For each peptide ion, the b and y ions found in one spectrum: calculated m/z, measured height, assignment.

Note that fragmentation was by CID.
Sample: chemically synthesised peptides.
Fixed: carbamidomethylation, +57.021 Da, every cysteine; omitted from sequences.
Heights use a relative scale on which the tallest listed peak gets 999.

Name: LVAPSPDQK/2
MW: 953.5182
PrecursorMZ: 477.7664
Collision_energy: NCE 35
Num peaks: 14
213.160 509 b2
275.171 70 y2
284.197 380 b3
336.172 100 y6^2
371.690 589 y7^2
468.282 130 b5
487.251 20 y4
565.334 10 b6
574.283 20 y5
671.336 859 y6
680.361 100 b7
742.373 999 y7
808.420 20 b8
841.441 10 y8

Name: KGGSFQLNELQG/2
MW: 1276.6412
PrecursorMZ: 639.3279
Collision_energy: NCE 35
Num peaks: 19
186.124 30 b2
204.098 60 y2
243.145 10 b3
317.182 40 y3
330.177 10 b4
446.225 20 y4
477.246 70 b5
481.241 110 b9^2
537.783 90 b10^2
560.267 80 y5
601.812 999 b11^2
605.304 100 b6
673.352 60 y6
718.388 160 b7
801.410 30 y7
832.431 90 b8
948.479 20 y8
961.474 200 b9
1074.558 529 b10

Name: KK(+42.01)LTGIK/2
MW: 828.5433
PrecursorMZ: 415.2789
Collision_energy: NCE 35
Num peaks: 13
147.113 350 y1
257.173 20 b4^2
260.197 70 y2
285.684 40 b5^2
299.208 350 b2
317.218 180 y3
342.226 40 b6^2
351.231 110 y6^2
513.340 210 b4
531.350 939 y5
570.361 160 b5
683.445 999 b6
701.456 120 y6

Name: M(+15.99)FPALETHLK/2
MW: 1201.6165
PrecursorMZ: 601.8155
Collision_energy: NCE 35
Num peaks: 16
295.111 150 b2
314.177 30 y5^2
392.164 10 b3
397.256 10 y3
454.764 250 y8^2
463.201 120 b4
498.303 70 y4
528.763 20 b9^2
576.285 150 b5
627.346 110 y5
705.328 30 b6
740.430 120 y6
811.467 40 y7
908.520 999 y8
1055.588 10 y9
1056.518 20 b9

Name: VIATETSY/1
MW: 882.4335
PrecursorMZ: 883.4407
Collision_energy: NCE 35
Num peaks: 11
269.113 52 y2
284.197 69 b3
370.161 121 y3
385.245 190 b4
499.203 86 y4
514.287 465 b5
600.251 413 y5
615.335 500 b6
671.288 431 y6
702.367 999 b7
784.372 52 y7

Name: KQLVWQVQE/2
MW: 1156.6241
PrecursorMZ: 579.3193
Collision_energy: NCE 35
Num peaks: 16
257.161 40 b2
276.119 260 y2
370.245 120 b3
375.187 190 y3
392.229 50 b6^2
441.763 220 b7^2
469.313 999 b4
503.246 430 y4
505.793 340 b8^2
655.393 619 b5
689.325 839 y5
783.451 400 b6
788.394 120 y6
882.520 829 b7
901.478 50 y7
1010.578 270 b8

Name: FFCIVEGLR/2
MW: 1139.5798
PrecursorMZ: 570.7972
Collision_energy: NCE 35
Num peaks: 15
175.119 50 y1
288.203 40 y2
295.144 240 b2
345.224 350 y3
423.729 300 y7^2
455.175 450 b3
474.267 350 y4
497.263 80 y8^2
667.327 150 b5
686.420 460 y6
796.370 160 b6
846.450 999 y7
853.391 30 b7
966.475 100 b8
993.519 30 y8

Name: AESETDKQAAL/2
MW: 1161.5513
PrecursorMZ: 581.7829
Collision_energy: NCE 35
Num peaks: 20
201.087 40 b2
203.139 70 y2
274.176 20 y3
288.119 10 b3
402.235 20 y4
417.162 30 b4
480.717 230 b9^2
481.743 70 y9^2
516.236 999 b10^2
518.209 30 b5
530.330 30 y5
633.236 50 b6
645.357 40 y6
746.404 70 y7
761.331 40 b7
875.447 20 y8
889.390 60 b8
960.427 210 b9
962.479 90 y9
1031.464 120 b10

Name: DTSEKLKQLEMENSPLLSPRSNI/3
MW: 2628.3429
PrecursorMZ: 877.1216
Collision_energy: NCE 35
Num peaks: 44
433.157 30 b4
489.278 20 y4
498.795 110 y9^2
542.311 30 y10^2
561.251 30 b5
586.331 480 y5
599.333 20 y11^2
652.332 30 b11^2
673.363 779 y6
674.336 340 b6
716.853 50 b12^2
729.375 30 y13^2
773.875 180 b13^2
786.447 380 y7
793.896 30 y14^2
802.430 60 b7
817.391 460 b14^2
850.438 40 y15^2
865.917 70 b15^2
899.531 100 y8
914.467 100 y16^2
922.459 210 b16^2
930.489 30 b8
979.001 619 b17^2
996.584 999 y9
1022.517 370 b18^2
1035.057 50 y18^2
1043.573 60 b9
1071.043 10 b19^2
1083.616 180 y10
1099.104 30 y19^2
1149.094 40 b20^2
1163.625 10 y20^2
1172.616 70 b10
1192.610 20 b21^2
1197.659 130 y11
1207.141 20 y21^2
1249.631 30 b22^2
1303.656 30 b11
1326.701 50 y12
1432.699 30 b12
1457.742 30 y13
1546.742 20 b13
1633.774 50 b14

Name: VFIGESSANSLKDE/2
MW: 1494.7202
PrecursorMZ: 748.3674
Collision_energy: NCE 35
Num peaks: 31
247.144 150 b2
263.087 110 y2
360.228 100 b3
391.182 350 y3
417.250 40 b4
432.209 30 y8^2
475.725 20 y9^2
504.266 180 y4
540.246 30 y10^2
546.292 110 b5
568.757 60 y11^2
591.298 190 y5
617.327 120 b12^2
625.299 999 y12^2
633.324 190 b6
674.841 969 b13^2
698.833 120 y13^2
705.341 330 y6
720.356 120 b7
776.378 110 y7
791.393 80 b8
863.411 220 y8
905.436 150 b9
950.443 310 y9
992.468 140 b10
1079.485 130 y10
1105.552 390 b11
1136.507 519 y11
1233.647 260 b12
1249.591 250 y12
1348.674 40 b13

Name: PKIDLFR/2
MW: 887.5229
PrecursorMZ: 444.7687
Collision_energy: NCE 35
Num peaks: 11
175.119 120 y1
226.155 260 b2
227.637 30 b4^2
322.187 150 y2
332.195 40 y5^2
339.239 120 b3
454.266 320 b4
550.298 839 y4
567.350 50 b5
663.382 999 y5
714.419 140 b6

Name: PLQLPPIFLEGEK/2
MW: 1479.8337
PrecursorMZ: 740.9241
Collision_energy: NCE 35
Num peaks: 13
339.203 220 b3
452.287 230 b4
515.284 40 y9^2
549.340 20 b5
575.304 10 y5
635.856 30 y11^2
722.372 40 y6
759.476 10 b7
932.509 40 y8
1029.562 999 y9
1142.646 150 y10
1148.671 10 b10
1270.704 50 y11

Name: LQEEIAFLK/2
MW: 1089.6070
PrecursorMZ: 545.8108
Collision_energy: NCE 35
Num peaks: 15
242.150 280 b2
260.197 30 y2
371.193 60 b3
407.265 90 y3
478.302 110 y4
489.269 110 y8^2
500.235 40 b4
591.386 80 y5
613.319 30 b5
684.356 30 b6
720.429 160 y6
831.425 50 b7
849.472 999 y7
944.509 30 b8
977.530 20 y8

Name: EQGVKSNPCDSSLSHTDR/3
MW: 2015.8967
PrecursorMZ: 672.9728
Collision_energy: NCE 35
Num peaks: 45
258.108 50 b2
264.630 70 y4^2
290.146 60 y2
308.146 100 y5^2
315.130 30 b3
364.688 100 y6^2
372.188 20 b7^2
391.194 230 y3
408.204 60 y7^2
414.198 40 b4
420.714 90 b8^2
451.720 519 y8^2
500.729 30 b9^2
509.233 100 y9^2
528.253 370 y4
542.293 30 b5
558.243 60 b10^2
589.249 50 y10^2
601.759 80 b11^2
615.284 989 y5
629.325 150 b6
637.775 609 y11^2
645.275 140 b12^2
694.797 80 y12^2
701.817 20 b13^2
728.369 390 y6
738.313 410 y13^2
743.368 100 b7
745.333 60 b14^2
802.360 689 y14^2
813.862 70 b15^2
815.401 250 y7
840.421 20 b8
851.894 120 y15^2
864.386 30 b16^2
880.405 999 y16^2
902.433 290 y8
921.900 320 b17^2
1000.452 30 b9
1017.460 290 y9
1115.479 100 b10
1177.490 40 y10
1202.511 10 b11
1274.543 30 y11
1289.543 20 b12